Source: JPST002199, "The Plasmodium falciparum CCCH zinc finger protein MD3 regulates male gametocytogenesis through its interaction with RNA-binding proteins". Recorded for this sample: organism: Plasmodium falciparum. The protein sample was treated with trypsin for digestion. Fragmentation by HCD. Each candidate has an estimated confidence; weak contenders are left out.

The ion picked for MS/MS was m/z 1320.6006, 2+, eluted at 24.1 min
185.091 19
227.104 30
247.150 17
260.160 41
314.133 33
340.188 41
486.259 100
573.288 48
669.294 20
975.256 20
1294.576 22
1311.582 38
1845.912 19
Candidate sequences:
1) SPTAQPEQAENSAPTAEQTESPELQ 60%
Precursor neutral mass: 2639.187 Da
Fragment assignments: 260.160 y2; 486.259 y4; 573.288 y5; 185.091 b2; 1311.582 b13; 227.104 internal PE; 314.133 internal ESP; 340.188 internal PEL